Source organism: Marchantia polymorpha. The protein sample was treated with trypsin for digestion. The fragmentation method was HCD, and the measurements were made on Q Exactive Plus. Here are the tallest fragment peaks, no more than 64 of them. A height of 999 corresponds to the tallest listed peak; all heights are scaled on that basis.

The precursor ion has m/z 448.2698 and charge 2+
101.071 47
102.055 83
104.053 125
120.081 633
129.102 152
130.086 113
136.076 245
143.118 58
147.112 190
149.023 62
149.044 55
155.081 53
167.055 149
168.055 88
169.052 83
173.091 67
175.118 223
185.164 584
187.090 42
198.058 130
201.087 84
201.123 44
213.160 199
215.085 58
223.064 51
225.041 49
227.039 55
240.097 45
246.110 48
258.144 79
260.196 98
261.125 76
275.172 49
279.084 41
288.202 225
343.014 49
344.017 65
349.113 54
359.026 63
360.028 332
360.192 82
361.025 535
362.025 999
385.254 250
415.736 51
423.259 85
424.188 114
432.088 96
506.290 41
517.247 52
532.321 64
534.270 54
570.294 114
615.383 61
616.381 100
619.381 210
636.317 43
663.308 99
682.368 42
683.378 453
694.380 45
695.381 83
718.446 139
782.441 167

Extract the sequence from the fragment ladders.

The 2+ precursor ion, m/z 448.2698, has neutral mass 894.525 Da.

y series (read from the C-terminus; start 19.018, water plus a proton):
y1 147.112: +128.094 = K
y2 260.196: +113.084 = L/I
y3 423.259: +163.063 = Y
y4 570.294: +147.035 = M(+15.99)
y5 683.378: +113.084 = L/I
y6 782.441: +99.063 = V
Intact peptide (MH+) less the final y ion: 113.09 = L/I

Peptide: IVIM[+15.9949]YLK | calculated mass: 894.525 Da. These steps cannot tell L from I.

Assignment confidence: 99%
Peaks accounted for: imm. M (104.053) | y1-H2O (129.102) | y1-NH3 (130.086) | imm. Y (136.076) | y1 (147.112) | a2 (185.164) | b2 (213.160) | y2 (260.196) | int VIM[+15.9949] (360.192) | y3 (423.259) | int IM[+15.9949]Y (424.188) | y4 (570.294) | y5-CH4SO (619.381) | y5 (683.378) | y6-CH4SO (718.446) | y6 (782.441)